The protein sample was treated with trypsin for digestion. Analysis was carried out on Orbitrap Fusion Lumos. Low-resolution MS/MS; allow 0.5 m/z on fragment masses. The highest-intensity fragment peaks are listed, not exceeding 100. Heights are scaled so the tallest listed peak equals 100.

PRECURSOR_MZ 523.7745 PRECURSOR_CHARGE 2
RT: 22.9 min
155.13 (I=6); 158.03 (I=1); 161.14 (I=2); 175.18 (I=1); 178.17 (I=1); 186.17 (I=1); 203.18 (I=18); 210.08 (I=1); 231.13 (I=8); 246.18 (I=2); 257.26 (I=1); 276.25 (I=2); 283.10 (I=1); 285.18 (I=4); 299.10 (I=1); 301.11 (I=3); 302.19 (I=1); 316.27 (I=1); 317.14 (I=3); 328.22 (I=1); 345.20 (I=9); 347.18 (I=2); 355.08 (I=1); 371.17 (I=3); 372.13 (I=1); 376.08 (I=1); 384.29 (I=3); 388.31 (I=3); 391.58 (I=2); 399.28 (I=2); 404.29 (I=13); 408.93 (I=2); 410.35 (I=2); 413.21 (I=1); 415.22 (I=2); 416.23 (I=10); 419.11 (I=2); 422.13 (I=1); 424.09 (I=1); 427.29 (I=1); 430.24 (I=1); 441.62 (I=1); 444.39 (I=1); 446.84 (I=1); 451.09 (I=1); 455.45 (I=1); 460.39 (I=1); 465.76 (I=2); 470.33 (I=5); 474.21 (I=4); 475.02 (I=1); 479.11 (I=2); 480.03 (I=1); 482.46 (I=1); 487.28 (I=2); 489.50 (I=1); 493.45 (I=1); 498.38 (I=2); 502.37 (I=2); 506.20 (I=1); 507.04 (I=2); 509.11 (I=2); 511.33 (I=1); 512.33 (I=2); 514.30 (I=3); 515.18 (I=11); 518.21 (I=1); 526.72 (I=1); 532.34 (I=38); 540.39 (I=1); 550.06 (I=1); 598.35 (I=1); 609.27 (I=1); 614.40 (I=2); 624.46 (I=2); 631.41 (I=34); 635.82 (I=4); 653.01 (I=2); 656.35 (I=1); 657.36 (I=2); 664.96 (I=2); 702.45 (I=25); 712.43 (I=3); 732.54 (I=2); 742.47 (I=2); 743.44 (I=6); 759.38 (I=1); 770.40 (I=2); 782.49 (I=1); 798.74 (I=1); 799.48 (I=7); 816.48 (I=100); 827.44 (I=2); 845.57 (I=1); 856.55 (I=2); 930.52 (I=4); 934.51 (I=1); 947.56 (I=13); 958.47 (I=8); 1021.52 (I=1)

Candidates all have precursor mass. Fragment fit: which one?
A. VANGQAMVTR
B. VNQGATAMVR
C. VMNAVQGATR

C, VMNAVQGATR.

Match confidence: confident, 99%
Ion assignments: 203.18 a2, 231.13 b2, 317.14 a3, 345.20 b3, 388.31 a4, 399.28 b4-17, 404.29 y4, 408.93 y8^2, 416.23 b4, 474.21 y9^2, 487.28 a5, 514.30 y5-18, 532.34 y5, 614.40 y6-17, 631.41 y6, 702.45 y7, 743.44 a8, 799.48 y8-17, 816.48 y8, 930.52 y9-17, 947.56 y9